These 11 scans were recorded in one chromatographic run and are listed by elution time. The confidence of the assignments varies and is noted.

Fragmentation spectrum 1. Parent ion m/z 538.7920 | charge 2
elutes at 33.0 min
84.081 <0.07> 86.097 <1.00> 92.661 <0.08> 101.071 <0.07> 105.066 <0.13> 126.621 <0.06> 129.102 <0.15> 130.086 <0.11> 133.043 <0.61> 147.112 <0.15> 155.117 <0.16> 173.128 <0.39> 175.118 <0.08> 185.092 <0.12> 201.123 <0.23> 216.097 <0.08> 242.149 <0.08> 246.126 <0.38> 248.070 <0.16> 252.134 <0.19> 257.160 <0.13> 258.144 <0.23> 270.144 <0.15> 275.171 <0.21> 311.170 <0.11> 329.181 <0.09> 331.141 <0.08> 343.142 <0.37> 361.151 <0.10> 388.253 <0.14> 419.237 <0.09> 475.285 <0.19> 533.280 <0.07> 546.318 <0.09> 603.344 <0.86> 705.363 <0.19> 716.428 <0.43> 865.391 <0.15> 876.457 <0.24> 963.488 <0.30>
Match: LSC[+57.0215]LGASLQK
Match probability: 99%
Could also be: none
Species: Homo sapiens
Labelled peaks:
ion	m/z
imm(K-NH3)	84.081
imm(L/I)	86.097
imm(Q)	101.071
y1-H2O	129.102
y1-NH3	130.086
imm(C(cam))	133.043
y1	147.112
a2	173.128
b2	201.123
internal GAS	216.097
internal LQ	242.149
internal SC[+57.0215]	248.070
y2-H2O	257.160
y2-NH3	258.144
y2	275.171
internal SLQ-H2O	311.170
internal SLQ	329.181
internal C[+57.0215]LG	331.141
b3-H2O	343.142
b3	361.151
y3	388.253
y4	475.285
y5	546.318
y6	603.344
y7	716.428
y8	876.457
y9	963.488

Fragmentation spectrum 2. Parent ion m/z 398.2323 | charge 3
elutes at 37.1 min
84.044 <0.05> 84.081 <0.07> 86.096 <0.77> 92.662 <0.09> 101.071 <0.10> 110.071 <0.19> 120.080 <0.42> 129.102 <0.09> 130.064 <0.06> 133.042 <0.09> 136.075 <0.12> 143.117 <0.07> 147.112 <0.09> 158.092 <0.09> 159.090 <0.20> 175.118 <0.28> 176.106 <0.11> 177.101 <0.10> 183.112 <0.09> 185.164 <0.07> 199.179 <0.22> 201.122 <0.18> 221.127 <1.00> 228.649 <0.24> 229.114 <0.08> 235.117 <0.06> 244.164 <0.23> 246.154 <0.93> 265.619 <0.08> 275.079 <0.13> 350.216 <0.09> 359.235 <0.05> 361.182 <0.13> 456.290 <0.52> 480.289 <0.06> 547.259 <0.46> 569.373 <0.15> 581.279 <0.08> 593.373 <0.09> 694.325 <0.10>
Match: LLC[+57.0215]GGVLVHPK
Match probability: 90%
Could also be: none
Species: Homo sapiens
Labelled peaks:
ion	m/z
imm(K-NH3)	84.081
imm(L/I)	86.096
imm(H)	110.071
y1-H2O	129.102
imm(C(cam))	133.042
y1	147.112
a2	199.179
y2	244.164
internal C[+57.0215]GG	275.079
internal LVH	350.216
y4	480.289
y5	593.373

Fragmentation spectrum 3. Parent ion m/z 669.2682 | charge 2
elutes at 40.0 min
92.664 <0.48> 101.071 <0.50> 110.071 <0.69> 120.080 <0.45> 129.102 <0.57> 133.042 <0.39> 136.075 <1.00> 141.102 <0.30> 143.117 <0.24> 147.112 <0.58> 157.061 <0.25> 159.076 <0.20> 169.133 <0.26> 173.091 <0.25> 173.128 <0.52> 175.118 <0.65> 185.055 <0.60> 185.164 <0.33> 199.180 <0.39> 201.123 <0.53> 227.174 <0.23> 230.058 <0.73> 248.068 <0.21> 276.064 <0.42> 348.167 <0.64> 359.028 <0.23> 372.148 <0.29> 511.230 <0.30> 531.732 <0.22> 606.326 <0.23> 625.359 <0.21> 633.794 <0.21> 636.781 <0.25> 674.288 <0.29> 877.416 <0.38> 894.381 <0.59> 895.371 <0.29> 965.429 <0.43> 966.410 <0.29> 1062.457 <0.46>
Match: C[+57.0215]DPAGYYC[+57.0215]GFK
Match probability: 99%
Could also be: none
Species: Homo sapiens
Labelled peaks:
ion	m/z
imm(F)	120.080
y1-H2O	129.102
a1	133.042
imm(Y)	136.075
y1	147.112
a2	248.068
b2	276.064
y4	511.230
y9++	531.732
y5	674.288
y7	894.381
y8	965.429
y9	1062.457

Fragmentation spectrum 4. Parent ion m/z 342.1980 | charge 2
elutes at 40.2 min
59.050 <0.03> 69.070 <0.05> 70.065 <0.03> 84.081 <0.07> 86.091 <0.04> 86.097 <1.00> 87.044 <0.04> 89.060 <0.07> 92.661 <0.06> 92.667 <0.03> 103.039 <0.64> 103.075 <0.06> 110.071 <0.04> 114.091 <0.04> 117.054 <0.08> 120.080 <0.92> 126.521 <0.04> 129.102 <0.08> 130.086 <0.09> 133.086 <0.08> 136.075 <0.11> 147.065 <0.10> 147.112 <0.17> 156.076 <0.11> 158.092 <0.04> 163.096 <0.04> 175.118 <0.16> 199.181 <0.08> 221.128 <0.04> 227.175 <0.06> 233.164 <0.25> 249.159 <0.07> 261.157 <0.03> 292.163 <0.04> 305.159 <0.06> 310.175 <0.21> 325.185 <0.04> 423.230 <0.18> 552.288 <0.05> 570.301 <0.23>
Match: unidentified

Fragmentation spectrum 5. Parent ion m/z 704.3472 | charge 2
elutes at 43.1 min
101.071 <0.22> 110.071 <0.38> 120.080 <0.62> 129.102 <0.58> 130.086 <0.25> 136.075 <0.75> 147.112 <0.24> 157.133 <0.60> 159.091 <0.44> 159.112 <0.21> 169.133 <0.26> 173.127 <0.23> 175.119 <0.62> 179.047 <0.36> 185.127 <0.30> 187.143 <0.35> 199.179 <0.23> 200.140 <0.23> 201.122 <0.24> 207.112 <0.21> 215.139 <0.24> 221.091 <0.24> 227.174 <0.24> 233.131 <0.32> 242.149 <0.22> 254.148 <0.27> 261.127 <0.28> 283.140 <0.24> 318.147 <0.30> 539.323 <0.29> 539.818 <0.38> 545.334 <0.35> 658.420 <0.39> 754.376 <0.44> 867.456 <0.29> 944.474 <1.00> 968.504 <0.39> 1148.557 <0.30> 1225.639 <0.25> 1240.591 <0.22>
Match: unassigned

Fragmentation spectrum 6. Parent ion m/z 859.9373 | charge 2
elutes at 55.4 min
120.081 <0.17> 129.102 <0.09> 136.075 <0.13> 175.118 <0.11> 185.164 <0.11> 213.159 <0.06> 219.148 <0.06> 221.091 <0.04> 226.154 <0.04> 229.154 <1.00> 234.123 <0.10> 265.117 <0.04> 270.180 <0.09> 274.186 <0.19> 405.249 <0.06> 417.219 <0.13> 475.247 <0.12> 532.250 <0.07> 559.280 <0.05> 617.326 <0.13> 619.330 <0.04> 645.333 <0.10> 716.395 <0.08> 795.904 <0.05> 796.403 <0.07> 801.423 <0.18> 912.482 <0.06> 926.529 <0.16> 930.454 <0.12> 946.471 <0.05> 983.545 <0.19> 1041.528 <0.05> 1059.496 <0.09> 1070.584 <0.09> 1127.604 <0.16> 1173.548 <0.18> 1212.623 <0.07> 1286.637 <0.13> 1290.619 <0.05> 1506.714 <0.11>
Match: IVGYLNEEGVLDQNR
Match probability: 99%
Could also be: none
Species: Homo sapiens
Labelled peaks:
ion	m/z
imm(Y)	136.075
y1	175.118
a2	185.164
b2	213.159
b3	270.180
y3	417.219
y4	532.250
y5	645.333
y7	801.423
y8	930.454
y9	1059.496
y10	1173.548
y11	1286.637
y13	1506.714

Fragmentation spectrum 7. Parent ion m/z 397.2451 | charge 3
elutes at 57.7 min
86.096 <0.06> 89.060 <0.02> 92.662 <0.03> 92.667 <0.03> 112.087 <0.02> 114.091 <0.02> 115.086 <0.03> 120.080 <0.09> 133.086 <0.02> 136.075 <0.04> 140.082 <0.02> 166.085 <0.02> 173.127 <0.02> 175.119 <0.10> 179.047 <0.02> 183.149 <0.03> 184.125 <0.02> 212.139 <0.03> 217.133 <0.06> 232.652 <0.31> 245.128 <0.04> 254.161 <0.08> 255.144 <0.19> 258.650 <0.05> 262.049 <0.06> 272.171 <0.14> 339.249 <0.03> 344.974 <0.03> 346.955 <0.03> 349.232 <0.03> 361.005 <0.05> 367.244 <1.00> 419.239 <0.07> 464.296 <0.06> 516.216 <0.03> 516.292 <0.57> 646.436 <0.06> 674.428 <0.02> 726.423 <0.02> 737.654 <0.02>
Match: LPRPKAPASPR
Match probability: 55%
Could also be: none
Labelled peaks:
ion	m/z
imm(L/I)	86.096
imm(R-NH3)	112.087
y1	175.119
a2	183.149
b3++	184.125
b4++	232.652
y2-H2O	254.161
y2-NH3	255.144
y2	272.171
a3	339.249
b3-H2O	349.232
b3	367.244
b4	464.296
y7	726.423

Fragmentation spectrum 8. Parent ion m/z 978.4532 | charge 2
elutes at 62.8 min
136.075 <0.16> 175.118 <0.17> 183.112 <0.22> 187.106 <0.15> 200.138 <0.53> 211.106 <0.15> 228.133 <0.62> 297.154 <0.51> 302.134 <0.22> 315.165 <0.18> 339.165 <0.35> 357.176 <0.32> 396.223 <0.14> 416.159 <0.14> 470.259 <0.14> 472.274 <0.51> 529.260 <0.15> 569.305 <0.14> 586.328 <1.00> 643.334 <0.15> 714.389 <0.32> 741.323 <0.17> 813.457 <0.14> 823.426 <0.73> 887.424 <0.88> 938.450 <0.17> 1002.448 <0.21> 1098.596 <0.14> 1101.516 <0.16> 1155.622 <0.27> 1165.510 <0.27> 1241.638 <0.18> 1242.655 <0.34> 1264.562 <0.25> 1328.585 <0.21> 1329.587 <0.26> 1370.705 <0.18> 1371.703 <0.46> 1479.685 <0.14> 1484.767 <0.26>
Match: NLSVDVYYDPM[+15.9949]GNPLDK
Match probability: 99%
Could also be: none
Species: Homo sapiens
Labelled peaks:
ion	m/z
imm(Y)	136.075
internal SV	187.106
a2	200.138
b2-NH3	211.106
b2	228.133
b3-H2O	297.154
internal SVD	302.134
b3	315.165
b4-H2O	396.223
internal PM[+15.9949]GN	416.159
y4	472.274
b5	529.260
y6	643.334
y8-CH4SO	823.426
y8	887.424
y9-CH4SO	938.450
y9	1002.448
y10-CH4SO	1101.516
y10	1165.510
y11	1328.585
y11 13C	1329.587

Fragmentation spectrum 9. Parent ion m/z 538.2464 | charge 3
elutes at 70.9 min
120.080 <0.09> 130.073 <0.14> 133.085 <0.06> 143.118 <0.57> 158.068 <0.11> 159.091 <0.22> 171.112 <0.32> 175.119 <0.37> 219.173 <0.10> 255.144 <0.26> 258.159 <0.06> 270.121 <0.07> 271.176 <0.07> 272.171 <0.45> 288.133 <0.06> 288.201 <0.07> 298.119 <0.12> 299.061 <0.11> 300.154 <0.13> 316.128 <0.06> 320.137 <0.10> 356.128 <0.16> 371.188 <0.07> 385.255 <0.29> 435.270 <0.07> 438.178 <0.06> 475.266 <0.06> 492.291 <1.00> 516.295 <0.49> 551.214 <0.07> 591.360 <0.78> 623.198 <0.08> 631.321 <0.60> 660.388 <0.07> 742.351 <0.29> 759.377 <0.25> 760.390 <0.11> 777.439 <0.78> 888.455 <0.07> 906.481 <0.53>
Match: unknown
Seems to contain ions of: GLEWVGFIR, 2+, precursor 538.80. Ions: b2 171.112, y1 175.119, y2 288.201, b3 300.154, y3 435.270, y4 492.291, y5 591.360, y6 777.439, y7 906.481

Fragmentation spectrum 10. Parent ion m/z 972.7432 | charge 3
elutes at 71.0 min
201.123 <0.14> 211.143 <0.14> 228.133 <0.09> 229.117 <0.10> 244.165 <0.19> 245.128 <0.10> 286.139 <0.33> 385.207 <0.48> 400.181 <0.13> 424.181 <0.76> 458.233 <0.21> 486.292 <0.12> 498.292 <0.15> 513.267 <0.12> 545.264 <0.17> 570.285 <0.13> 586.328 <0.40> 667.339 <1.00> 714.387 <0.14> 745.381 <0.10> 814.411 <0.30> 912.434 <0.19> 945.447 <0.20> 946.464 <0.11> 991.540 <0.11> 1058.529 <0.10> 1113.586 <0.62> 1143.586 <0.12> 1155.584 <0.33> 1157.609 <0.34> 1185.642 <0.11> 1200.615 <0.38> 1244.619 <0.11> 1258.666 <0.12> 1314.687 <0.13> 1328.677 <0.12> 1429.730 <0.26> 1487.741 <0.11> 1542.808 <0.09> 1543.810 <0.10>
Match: AQC[+57.0215]DEYC[+57.0215]IQGDNC[+57.0215]FPIMFPPNDPK
Match probability: 90%
Could also be: none
Species: Homo sapiens
Labelled peaks:
ion	m/z
y2	244.165
internal PPND	424.181
y5	570.285
y6	667.339
y7	814.411
y8	945.447
y9	1058.529
y10	1155.584

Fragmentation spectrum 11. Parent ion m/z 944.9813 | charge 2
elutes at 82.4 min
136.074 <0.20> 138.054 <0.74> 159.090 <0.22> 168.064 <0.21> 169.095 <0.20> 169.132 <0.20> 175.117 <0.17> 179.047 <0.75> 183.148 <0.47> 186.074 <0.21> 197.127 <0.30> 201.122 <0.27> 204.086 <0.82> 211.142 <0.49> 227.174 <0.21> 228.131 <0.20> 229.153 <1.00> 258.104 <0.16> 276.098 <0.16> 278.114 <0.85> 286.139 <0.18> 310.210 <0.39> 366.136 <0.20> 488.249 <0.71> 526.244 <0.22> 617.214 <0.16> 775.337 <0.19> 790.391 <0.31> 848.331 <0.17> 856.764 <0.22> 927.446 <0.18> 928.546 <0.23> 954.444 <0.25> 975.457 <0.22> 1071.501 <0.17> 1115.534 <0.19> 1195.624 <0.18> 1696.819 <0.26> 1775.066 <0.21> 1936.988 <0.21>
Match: unidentified

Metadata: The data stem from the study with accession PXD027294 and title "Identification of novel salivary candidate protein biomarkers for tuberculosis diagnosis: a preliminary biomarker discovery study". The sample originates from Homo sapiens. Saliva from people presenting with symptoms suggestive of tuberculosis was profiled by label-free shotgun proteomics to find candidate diagnostic protein biomarkers. Eleven confirmed TB cases were age-matched with eleven patients with other respiratory diseases, and pooled TB and non-TB samples were also run. Experimental condition: material: saliva. Peptides were generated by digestion with trypsin. Note that the data were acquired on Q Exactive with HCD fragmentation.